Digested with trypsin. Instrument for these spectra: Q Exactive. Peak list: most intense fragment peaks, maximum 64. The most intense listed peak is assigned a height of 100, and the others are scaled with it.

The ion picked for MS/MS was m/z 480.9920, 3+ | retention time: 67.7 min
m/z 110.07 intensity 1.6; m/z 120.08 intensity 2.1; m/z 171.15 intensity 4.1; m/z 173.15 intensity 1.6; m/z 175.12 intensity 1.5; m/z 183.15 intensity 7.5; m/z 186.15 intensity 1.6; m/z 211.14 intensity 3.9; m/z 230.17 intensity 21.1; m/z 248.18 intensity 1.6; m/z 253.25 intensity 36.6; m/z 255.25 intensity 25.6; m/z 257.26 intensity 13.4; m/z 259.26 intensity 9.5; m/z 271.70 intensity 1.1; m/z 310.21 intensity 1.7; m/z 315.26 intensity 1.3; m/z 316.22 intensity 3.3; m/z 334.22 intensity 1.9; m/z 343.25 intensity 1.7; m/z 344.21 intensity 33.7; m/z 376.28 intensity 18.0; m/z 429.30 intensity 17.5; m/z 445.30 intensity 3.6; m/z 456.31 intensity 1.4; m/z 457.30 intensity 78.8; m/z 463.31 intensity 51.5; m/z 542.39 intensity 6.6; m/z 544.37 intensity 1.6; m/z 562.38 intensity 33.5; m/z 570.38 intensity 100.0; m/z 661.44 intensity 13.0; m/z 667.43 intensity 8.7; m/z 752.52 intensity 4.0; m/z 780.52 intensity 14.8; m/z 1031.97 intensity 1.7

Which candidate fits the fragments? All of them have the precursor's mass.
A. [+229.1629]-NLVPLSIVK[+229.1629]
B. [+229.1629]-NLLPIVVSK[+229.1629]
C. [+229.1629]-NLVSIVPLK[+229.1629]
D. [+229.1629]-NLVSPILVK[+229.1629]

B, peptide [+229.1629]-NLLPIVVSK[+229.1629].

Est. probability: 0.99
Assigned peaks: 183.15 is int LP-CO; 211.14 is int LP; 230.17 is whole tag; 310.21 is int PIV; 316.22 is a1+; 344.21 is b1+; 376.28 is y1+; 429.30 is a2+; 445.30 is y2-H2O+; 457.30 is b2+; 463.31 is y2+; 542.39 is a3+; 544.37 is y3-H2O+; 562.38 is y3+; 570.38 is b3+; 661.44 is y4+; 667.43 is b4+; 752.52 is a5+; 780.52 is b5+